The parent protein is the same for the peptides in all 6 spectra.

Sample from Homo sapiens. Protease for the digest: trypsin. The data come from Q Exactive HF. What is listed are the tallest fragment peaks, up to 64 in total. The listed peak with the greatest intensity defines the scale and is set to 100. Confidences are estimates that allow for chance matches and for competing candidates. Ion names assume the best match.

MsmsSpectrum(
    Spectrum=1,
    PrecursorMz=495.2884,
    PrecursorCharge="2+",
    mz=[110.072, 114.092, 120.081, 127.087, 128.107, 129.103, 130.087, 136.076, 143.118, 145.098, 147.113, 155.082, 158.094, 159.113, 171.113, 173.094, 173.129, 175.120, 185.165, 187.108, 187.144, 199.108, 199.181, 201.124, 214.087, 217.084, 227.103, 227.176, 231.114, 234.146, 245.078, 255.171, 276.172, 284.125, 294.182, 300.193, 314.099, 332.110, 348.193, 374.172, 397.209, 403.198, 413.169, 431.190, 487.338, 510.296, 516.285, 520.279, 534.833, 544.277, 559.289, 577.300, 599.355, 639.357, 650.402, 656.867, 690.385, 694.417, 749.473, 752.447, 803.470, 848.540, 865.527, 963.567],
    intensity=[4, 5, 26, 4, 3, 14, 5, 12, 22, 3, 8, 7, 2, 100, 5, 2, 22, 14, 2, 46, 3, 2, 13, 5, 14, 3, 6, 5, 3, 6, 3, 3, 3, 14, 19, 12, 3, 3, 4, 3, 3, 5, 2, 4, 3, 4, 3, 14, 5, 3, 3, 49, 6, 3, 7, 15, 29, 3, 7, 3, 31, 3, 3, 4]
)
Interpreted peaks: 147.113 y1 | 294.182 y2 | 520.279 y4 | 577.300 y5 | 690.385 y6 | 803.470 y7 | 187.108 b2 | 300.193 b3 | 129.103 y1-H2O | 130.087 y1-NH3 | 276.172 y2-H2O | 559.289 y5-H2O | 159.113 a2 | 127.087 int(GP-CO) | 143.118 int(LG-CO) | 155.082 int(GP) | 171.113 int(LG) | 199.108 int(PE-CO) | 199.181 int(LL-CO) | 227.103 int(PE) | 227.176 int(LL) | 284.125 int(GPE) | 374.172 int(PEF) | 397.209 int(LGPE) | 120.081 imm F
Likeliest peptide: SVLLGPEFK (almost certain)

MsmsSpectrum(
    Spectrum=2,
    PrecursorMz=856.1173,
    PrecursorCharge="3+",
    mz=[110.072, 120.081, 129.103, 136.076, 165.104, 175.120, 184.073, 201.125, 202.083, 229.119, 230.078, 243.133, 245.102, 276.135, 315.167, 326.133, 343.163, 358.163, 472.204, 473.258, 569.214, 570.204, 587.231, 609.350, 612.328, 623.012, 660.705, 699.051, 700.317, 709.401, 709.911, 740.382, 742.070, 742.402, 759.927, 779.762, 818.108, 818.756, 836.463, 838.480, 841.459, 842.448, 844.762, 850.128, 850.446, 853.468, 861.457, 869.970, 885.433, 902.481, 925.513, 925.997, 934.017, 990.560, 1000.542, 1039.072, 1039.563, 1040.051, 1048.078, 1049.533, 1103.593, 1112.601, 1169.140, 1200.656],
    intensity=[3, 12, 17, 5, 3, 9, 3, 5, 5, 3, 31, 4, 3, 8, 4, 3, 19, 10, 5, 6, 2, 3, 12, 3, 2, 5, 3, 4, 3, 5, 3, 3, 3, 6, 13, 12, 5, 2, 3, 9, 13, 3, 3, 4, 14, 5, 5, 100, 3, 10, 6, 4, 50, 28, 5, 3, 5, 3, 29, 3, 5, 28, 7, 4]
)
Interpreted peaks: 175.120 y1 | 609.350 y10^2 | 709.401 y12^2 | 759.927 y13^2 | 841.459 y14^2 | 869.970 y15^2 | 934.017 y16^2 | 990.560 y17^2 | 1048.078 y18^2 | 1112.601 y19^2 | 742.070 y19^3 | 1169.140 y20^2 | 779.762 y20^3 | 818.108 y21^3 | 230.078 b2 | 343.163 b3 | 472.204 b4 | 587.231 b5 | 700.317 b6 | 885.433 b8 | 612.328 y5-NH3 | 740.382 y6-NH3 | 853.468 y7-NH3 | 1000.542 y8-NH3 | 1200.656 y10-NH3 | 861.457 y15-NH3^2 | 925.513 y16-NH3^2 | 1039.072 y18-H2O^2 | 1039.563 y18-NH3^2 | 1103.593 y19-H2O^2 | 326.133 b3-NH3 | 570.204 b5-NH3 | 202.083 a2 | 315.167 a3 | 850.446 parent-NH3^3 | 201.125 int(SL) | 229.119 int(DL) | 243.133 int(LE) | 358.163 int(DLE) | 120.081 imm F | 136.076 imm Y | 742.402 y19^3 isotope
Likeliest peptide: NDLEDLKGYTSLSLFLQRPNSR (almost certain)

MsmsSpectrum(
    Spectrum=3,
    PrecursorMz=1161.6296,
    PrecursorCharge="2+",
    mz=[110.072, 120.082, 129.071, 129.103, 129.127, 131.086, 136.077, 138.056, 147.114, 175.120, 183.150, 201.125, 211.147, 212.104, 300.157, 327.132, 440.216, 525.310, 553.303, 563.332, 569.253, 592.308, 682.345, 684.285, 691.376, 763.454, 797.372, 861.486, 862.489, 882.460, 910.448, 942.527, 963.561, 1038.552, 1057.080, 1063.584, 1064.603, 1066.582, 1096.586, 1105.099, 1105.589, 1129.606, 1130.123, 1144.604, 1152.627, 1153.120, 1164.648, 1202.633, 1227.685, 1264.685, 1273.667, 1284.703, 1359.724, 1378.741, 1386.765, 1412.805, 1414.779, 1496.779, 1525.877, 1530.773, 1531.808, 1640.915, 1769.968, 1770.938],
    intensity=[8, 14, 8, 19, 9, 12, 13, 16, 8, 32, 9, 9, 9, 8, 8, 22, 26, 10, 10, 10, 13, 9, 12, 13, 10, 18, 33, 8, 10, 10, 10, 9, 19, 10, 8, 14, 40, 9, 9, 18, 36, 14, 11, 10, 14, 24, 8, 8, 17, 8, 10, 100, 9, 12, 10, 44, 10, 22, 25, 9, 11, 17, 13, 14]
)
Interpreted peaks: 175.120 y1 | 563.332 y4 | 763.454 y6 | 963.561 y8 | 1064.603 y9 | 1227.685 y10 | 1284.703 y11 | 1412.805 y12 | 1525.877 y13 | 1640.915 y14 | 1769.968 y15 | 1105.099 y19^2 | 211.147 b2 | 440.216 b4 | 553.303 b5 | 682.345 b6 | 797.372 b7 | 910.448 b8 | 1038.552 b9 | 1096.586 y19-NH3^2 | 183.150 a2 | 525.310 a5 | 882.460 a8 | 1152.627 parent-H2O^2 | 1153.120 parent-NH3^2 | 201.125 int(SL) | 212.104 int(PN) | 327.132 int(PND) | 684.285 int(PNDLED) | 120.082 imm F | 136.077 imm Y
Likeliest peptide: LPNDLEDLKGYTSLSLFLQR (almost certain)

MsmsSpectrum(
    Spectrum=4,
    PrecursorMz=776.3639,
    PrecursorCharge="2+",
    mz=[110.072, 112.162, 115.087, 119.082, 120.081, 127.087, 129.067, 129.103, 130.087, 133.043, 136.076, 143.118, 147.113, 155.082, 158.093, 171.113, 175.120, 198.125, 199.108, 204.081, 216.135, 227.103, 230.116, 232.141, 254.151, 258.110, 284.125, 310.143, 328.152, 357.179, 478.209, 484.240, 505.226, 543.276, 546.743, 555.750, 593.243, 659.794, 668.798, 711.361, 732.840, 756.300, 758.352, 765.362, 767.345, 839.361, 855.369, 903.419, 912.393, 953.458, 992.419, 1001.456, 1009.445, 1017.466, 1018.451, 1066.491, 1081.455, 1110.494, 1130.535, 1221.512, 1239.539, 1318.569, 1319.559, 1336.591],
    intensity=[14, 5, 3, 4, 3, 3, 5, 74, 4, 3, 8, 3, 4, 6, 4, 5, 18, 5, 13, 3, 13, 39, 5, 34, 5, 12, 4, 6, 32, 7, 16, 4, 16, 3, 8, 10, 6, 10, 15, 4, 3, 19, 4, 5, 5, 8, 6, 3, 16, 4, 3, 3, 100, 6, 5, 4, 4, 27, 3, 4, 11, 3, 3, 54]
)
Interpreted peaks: 175.120 y1 | 232.141 y2 | 478.209 y4 | 593.243 y5 | 756.300 y6 | 855.369 y7 | 912.393 y8 | 1009.445 y9 | 505.226 y9^2 | 1110.494 y10 | 555.750 y10^2 | 1239.539 y11 | 1336.591 y12 | 668.798 y12^2 | 732.840 y13^2 | 216.135 b2 | 543.276 b5 | 158.093 y1-NH3 | 992.419 y9-NH3 | 546.743 y10-H2O^2 | 1318.569 y12-H2O | 1319.559 y12-NH3 | 659.794 y12-H2O^2 | 198.125 b2-H2O | 199.108 b2-NH3 | 127.087 int(PG-CO) | 155.082 int(PG) | 227.103 int(PE) | 254.151 int(PGV) | 310.143 int(PET-H2O) | 328.152 int(PET) | 136.076 imm Y
Likeliest peptide: SKPETPGVYDMDGR (almost certain)

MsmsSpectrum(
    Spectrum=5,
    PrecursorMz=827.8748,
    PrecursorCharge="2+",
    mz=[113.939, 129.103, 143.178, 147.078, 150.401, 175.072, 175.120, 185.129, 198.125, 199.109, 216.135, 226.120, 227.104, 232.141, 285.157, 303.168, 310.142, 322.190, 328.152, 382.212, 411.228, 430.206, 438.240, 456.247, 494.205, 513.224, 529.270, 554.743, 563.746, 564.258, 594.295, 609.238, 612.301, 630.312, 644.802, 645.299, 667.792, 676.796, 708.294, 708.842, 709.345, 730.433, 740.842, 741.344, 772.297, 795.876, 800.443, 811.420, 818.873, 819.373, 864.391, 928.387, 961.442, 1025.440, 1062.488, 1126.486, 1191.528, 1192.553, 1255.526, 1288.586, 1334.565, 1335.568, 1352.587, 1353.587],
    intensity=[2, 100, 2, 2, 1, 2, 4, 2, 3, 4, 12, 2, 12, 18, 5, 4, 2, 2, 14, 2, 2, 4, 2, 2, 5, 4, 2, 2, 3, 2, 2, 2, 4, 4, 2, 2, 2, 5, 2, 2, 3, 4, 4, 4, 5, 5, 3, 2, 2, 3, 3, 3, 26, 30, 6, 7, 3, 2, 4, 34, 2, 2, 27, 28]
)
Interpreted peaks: 175.120 y1 | 232.141 y2 | 494.205 y4 | 609.238 y5 | 772.297 y6 | 928.387 y8 | 1025.440 y9 | 513.224 y9^2 | 1126.486 y10 | 563.746 y10^2 | 1255.526 y11 | 1352.587 y12 | 676.796 y12^2 | 740.842 y13^2 | 175.072 b2 | 303.168 b3 | 630.312 b6 | 430.206 y4-CH4SO | 708.294 y6-CH4SO | 864.391 y8-CH4SO | 961.442 y9-CH4SO | 1062.488 y10-CH4SO | 554.743 y10-H2O^2 | 1191.528 y11-CH4SO | 1288.586 y12-CH4SO | 1334.565 y12-H2O | 1335.568 y12-NH3 | 667.792 y12-H2O^2 | 708.842 y13-CH4SO^2 | 285.157 b3-H2O | 382.212 b4-H2O | 612.301 b6-H2O | 147.078 a2 | 795.876 parent-CH4SO^2 | 818.873 parent-H2O^2 | 310.142 int(PET-H2O) | 328.152 int(PET) | 456.247 int(KPET) | 709.345 y13-CH4SO^2 isotope | 741.344 y13^2 isotope | 819.373 parent-H2O^2 isotope | 1353.587 y12 isotope
Likeliest peptide: SSKPETPGVYDM(ox)DGR (almost certain)

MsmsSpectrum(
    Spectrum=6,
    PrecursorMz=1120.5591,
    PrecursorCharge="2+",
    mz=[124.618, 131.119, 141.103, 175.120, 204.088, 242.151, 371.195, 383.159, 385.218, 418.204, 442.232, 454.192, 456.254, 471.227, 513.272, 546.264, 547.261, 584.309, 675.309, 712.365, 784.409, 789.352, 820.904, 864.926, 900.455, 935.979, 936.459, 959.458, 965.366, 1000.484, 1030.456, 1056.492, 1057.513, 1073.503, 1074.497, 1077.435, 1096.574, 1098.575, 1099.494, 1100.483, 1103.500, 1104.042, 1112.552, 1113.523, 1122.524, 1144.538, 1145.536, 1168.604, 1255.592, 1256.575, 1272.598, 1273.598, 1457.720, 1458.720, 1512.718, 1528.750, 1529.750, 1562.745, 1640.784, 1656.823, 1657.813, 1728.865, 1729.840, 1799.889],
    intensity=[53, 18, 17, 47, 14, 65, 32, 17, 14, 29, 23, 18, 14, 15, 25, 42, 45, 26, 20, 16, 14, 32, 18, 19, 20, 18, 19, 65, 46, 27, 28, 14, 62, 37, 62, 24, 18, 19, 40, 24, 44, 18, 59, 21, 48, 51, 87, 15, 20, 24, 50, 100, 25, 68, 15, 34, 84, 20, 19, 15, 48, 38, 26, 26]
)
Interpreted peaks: 175.120 y1 | 418.204 y3 | 675.309 y5 | 789.352 y6 | 959.458 y8 | 1073.503 y9 | 1144.538 y10 | 1272.598 y11 | 1457.720 y12 | 1528.750 y13 | 1656.823 y14 | 242.151 b2 | 371.195 b3 | 442.232 b4 | 513.272 b5 | 584.309 b6 | 712.365 b7 | 1096.574 b10
Likeliest peptide: LQEAAAQAK(cam)QANGLNQENER (highly likely)

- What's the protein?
  Laminin subunit alpha-3 (LAMA3, Q16787).